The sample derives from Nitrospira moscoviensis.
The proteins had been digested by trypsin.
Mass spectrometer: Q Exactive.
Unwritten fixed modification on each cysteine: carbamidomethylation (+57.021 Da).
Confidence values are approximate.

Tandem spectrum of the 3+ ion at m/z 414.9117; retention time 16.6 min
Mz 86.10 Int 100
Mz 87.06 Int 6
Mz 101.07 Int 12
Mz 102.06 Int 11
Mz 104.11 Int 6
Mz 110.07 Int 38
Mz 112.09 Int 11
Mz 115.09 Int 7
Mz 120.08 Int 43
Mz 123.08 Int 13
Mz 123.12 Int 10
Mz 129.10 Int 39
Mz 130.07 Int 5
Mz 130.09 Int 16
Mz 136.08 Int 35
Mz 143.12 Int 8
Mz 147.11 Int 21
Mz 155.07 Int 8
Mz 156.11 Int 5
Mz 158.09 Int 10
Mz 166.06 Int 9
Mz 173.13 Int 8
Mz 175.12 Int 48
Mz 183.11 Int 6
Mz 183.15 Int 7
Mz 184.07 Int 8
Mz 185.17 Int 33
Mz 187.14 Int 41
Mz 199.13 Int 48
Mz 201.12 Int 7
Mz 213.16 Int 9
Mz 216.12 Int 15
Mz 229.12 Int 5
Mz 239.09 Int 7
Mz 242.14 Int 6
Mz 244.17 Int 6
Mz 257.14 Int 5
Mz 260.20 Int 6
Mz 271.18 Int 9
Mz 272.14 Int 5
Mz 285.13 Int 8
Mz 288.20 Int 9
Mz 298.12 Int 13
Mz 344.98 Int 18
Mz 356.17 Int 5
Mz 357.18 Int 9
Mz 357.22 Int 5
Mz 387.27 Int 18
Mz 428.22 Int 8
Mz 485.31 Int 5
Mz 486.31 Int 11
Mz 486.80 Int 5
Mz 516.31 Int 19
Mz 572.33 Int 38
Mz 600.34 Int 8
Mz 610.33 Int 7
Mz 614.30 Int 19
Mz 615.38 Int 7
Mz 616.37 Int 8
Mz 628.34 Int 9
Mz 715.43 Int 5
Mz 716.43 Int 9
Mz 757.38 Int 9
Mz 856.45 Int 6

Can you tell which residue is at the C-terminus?
R = arginine.

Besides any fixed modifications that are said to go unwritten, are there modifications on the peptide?
No, there is none to report.

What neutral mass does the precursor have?
1241.713 Da. Working: subtract the proton mass 1.00728 from the m/z, then multiply by 3.

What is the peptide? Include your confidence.
VGDRVTVEVLR (confidence 0.99)

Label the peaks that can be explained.
imm. L/I 86.10, imm. E 102.06, imm. R-NH3 112.09, a2+ 129.10, y1-NH3+ 158.09, y1+ 175.12, y2-NH3+ 271.18, y2+ 288.20, y3+ 387.27, b4+ 428.22, y8++ 486.31, y4+ 516.31, y10++ 572.33, a6+ 600.34, b6-H2O+ 610.33, y5+ 615.38, b6+ 628.34, y6+ 716.43, b8+ 856.45

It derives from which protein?
Peptidase S1C, HtrA family (NITMOv2_0799, A0A0K2G8P6), residues 347 to 357.

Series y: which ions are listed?
y1, y2, y3, y4, y5, y6, y8 and y10.

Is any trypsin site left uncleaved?
The peptide has 1, after R4.

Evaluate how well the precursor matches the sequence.
The deviation from the calculated m/z of 414.9103 is +3.3 ppm.